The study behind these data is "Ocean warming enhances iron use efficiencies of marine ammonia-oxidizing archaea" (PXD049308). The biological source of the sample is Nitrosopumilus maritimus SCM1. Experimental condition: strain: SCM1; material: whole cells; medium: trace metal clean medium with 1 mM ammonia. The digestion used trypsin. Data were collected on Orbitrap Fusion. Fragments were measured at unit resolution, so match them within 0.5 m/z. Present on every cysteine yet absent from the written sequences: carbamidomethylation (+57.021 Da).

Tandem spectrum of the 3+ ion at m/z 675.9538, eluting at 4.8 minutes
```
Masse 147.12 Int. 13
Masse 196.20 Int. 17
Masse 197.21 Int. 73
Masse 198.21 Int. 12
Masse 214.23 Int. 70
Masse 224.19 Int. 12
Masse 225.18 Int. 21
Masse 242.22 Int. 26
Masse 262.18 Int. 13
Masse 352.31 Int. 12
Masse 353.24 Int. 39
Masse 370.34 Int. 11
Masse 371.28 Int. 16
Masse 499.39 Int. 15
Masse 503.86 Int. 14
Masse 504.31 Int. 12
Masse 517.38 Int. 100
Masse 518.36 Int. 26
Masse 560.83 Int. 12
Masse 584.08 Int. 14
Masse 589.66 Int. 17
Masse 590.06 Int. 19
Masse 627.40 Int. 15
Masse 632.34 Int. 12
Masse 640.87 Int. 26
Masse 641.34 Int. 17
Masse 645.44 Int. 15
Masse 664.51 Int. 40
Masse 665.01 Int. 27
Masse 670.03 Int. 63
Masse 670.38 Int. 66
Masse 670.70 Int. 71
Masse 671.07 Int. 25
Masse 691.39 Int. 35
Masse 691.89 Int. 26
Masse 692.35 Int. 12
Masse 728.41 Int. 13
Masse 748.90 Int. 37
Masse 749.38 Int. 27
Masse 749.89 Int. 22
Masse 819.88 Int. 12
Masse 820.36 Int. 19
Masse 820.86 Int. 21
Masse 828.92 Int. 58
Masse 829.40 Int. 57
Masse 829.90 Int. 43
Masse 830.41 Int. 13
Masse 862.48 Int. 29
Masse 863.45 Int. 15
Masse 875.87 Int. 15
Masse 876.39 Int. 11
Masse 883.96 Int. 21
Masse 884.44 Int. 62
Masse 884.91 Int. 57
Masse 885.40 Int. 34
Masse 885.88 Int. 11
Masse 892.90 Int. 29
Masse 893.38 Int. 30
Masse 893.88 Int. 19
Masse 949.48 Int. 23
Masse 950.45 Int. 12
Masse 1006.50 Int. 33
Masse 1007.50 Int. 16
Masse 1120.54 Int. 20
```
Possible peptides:
* QIQCDTCNGSGCKPGTDK - 99%
Modifications: only the fixed ones | Monoisotopic mass: 2024.8350 Da | Mass error: +2.2 ppm | Matched intensity: 45% | Bond coverage: 11 of 17 | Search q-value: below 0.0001 | Source protein: Chaperone protein DnaJ (Nmar_0097, A9A136) | Position in protein: 151-168 | Taxon: Nitrosopumilus maritimus | Measured neutral mass: 2024.840 Da | Order taken from the database: Q1-I2, D5-T6, G9-S10, G11-C12, P14-T16
Annotation:
ion	m/z
y1	147.12
a2	214.23
b2-H2O	224.19
b2-NH3	225.18
b2	242.22
y2	262.18
b3-H2O	352.31
b3-NH3	353.24
b3	370.34
y5-H2O	499.39
y10 2+	503.86
y5	517.38
y5 iso1	518.36
y11 2+	560.83
y12 2+	640.87
y6	645.44
precursor-H2O 3+	670.38
y13 2+ or b12 2+	691.39
b6-H2O	728.41
y14 2+	748.90
y15 2+	828.92
y8	862.48
y8 iso1	863.45
y16 2+	892.90
y9 or y17 2+	949.48
y10	1006.50
y10 iso1	1007.50
y11	1120.54